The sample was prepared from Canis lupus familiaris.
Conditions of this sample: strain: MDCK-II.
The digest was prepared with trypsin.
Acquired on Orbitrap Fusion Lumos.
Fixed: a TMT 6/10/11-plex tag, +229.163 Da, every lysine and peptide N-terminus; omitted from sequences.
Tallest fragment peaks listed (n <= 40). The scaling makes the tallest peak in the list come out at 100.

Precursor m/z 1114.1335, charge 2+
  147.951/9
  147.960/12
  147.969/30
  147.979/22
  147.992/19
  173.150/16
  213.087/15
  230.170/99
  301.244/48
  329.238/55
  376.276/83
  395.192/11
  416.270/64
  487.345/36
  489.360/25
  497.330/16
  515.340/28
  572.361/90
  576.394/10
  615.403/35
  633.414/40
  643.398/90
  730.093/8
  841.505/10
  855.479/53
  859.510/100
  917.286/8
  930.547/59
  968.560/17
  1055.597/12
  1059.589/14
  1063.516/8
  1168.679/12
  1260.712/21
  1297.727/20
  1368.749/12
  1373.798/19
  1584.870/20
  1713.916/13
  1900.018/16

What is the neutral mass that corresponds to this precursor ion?
The value is 2226.252 Da, the product of (m/z − 1.00728) and 2.

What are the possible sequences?
VSVGAPDLSLEAPEGSIK
Estimated confidence: almost certain, 99%

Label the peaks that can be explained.
859.510 is y6 | 230.170 is tag ion | 572.361 is b4 | 643.398 is b5 | 376.276 is y1 | 416.270 is b2 | 930.547 is y7 | 329.238 is b1 | 855.479 is b7 | 301.244 is a1 | 633.414 is y4 | 487.345 is a3 | 615.403 is y4-H2O | 515.340 is b3 | 489.360 is y2 | 1297.727 is b11 | 1584.870 is y13 | 968.560 is b8 | 497.330 is b3-H2O | 213.087 is internal-PD | 1059.589 is y8 | 1168.679 is b10 | 1368.749 is b12 | 1055.597 is b9 | 841.505 is y6-H2O | 576.394 is y3

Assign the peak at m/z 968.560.
The signal at m/z 968.560 corresponds to b8, namely the first 8 residues (VSVGAPDL), charge 1+.